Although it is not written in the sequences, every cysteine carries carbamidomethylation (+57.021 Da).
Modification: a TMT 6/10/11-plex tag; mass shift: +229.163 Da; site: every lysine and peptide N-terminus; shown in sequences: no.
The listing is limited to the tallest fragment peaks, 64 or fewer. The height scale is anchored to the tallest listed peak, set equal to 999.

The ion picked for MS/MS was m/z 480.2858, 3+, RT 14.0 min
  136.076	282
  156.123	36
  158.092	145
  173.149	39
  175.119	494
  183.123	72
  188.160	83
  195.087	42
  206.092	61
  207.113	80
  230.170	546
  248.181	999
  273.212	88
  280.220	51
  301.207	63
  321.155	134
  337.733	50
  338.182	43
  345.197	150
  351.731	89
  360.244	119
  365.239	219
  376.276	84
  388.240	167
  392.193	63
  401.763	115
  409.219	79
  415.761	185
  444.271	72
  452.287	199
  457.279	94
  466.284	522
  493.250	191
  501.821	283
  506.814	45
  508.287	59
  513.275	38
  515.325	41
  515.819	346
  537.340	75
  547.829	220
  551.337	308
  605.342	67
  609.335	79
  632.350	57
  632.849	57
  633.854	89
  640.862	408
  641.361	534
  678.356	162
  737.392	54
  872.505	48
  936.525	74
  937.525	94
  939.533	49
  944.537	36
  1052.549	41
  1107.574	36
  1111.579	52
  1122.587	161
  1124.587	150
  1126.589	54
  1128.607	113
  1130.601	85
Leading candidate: DKQTVAYR (high)
Modifications: only the fixed ones | Chemical formula: C58[13C]8H109N15[15N]2O18 | Calculated mass: 1437.8346 Da | Mass error: +0.7 ppm | Explained intensity: 41% | Backbone bonds with an ion: 7 of 7 | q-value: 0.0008 | Protein match: Sialate O-acetylesterase (Siae, P82450) | Taxon: Rattus norvegicus
Identified fragments: imm(Y) at 136.076, y1-NH3+ at 158.092, y1+ at 175.119, cleaved tag at 230.170, y2-NH3+ at 321.155, y2+ at 338.182, b1+ at 345.197, b2++ at 351.731, y3-NH3+ at 392.193, y3+ at 409.219, b3++ at 415.761, b4-H2O++ at 457.279, b4++ at 466.284, b5-H2O++ at 506.814, y4+ at 508.287, b5++ at 515.819, y7++ at 547.829, b6++ at 551.337, y5+ at 609.335, y6+ at 737.392

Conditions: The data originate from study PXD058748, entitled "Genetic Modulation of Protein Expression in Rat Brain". The sample is from Rattus norvegicus. Sample conditions: material: whole brain. The protein sample was treated with trypsin for digestion. Spectra from Orbitrap Fusion, fragmentation method HCD.